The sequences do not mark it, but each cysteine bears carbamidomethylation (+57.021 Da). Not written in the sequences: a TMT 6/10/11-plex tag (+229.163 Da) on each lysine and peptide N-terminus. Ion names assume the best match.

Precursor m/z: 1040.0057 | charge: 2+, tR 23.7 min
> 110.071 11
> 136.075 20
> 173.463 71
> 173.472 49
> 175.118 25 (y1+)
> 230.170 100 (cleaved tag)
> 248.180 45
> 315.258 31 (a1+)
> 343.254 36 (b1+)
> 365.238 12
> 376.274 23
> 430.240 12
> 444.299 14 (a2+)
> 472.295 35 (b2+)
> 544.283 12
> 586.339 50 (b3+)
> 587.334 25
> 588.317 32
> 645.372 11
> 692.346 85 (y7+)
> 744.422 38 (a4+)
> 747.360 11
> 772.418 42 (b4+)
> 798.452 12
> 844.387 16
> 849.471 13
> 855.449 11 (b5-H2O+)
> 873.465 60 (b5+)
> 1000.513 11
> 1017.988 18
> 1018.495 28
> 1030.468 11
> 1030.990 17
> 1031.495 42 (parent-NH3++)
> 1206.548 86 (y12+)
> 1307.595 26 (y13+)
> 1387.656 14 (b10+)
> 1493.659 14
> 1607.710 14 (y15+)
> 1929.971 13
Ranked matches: {"IENWTPSTNDANAGFGR": "fairly confident"}
Modifications: only the fixed ones | Chemical formula: C87[13C]4H136N25[15N]O30 | Precursor error: -2.5 ppm | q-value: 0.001 | From protein: Glucanase (CTHT_0031000, G0S477) | Residues: 208-224 | Taxon: Chaetomium thermophilum | Measured neutral mass: 2077.997 Da | Residues whose order the peaks leave open: P6-D10, A11-G16

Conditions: Organism(s): Thermochaetoides thermophila. Conditions of this sample: strain: CGMCC 3.17990; material: mycelium; medium: CCM medium; time: 3 days growth; temperature: 30, 50 and 55 °C mixed in one TMT set; fraction: 3. Digestion was done with trypsin. These are HCD spectra acquired on Q Exactive Plus.